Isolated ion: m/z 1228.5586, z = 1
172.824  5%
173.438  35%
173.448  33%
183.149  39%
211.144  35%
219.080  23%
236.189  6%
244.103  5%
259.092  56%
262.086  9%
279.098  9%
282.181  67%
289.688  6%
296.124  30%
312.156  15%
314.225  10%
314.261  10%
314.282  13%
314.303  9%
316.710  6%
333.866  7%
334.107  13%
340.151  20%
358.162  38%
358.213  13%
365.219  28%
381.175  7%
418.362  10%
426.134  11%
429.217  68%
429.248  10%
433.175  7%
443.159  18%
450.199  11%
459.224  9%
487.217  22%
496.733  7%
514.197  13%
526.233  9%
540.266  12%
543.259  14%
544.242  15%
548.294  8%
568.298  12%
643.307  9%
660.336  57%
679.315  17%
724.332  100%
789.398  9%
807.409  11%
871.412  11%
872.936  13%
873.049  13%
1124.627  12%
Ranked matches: {"EEVFPLAM[Oxidation]NY": 0.99}
Modified residues: oxidation on M8
Molecular formula: C56H81N11O18S
Theoretical neutral mass: 1227.5482 Da
Bonds covered: 6 of 9
Precursor neutral mass: 1227.551 Da
Order taken from the database: P5-L6, N9-Y10
Peak labels: b2 (259.092), int(PLA) (282.181), y2 (296.124), b3 (358.162), int(FPL) (358.213), int(PLAM[Oxidation]) (429.217), int(FPLA) (429.248), y3 (443.159), y4-CH4SO (450.199), y4 (514.197), int(PLAM[Oxidation]N) (543.259), y6-CH4SO (660.336), y6 (724.332), y7-CH4SO (807.409)

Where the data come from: The sample was taken from Homo sapiens. Digestion enzyme: none used. The instrument used was Orbitrap Fusion.